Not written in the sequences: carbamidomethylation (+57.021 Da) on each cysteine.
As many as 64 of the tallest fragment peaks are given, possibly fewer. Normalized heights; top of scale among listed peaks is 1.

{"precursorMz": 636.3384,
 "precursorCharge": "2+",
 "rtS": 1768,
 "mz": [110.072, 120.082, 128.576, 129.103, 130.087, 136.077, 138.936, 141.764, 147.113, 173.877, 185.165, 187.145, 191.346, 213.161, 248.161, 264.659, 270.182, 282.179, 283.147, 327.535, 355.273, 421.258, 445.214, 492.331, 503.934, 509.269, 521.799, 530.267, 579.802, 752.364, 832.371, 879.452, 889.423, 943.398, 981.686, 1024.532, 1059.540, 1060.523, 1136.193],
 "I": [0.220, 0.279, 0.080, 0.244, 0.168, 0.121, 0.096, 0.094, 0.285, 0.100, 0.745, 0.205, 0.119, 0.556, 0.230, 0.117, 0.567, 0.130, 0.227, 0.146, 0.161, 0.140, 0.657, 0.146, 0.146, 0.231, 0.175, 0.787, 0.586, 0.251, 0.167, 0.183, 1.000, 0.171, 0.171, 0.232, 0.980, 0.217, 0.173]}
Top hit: LVGIHQN(+0.98)GGFTK
Probability: 80%
Close rivals: LVGIHQ(+0.98)NGGFTK 10%
Peak annotations for the first candidate: 147.113 y1, 248.161 y2, 509.269 y5, 752.364 y7, 889.423 y8, 445.214 y8++, 1059.540 y10, 530.267 y10++, 579.802 y11++, 213.161 b2, 270.182 b3, 1024.532 b10, 129.103 y1-H2O, 130.087 y1-NH3, 185.165 a2, 110.072 imm H, 120.082 imm F

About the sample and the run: The analysed material came from Homo sapiens. The digestion used trypsin. The spectra were recorded with HCD fragmentation.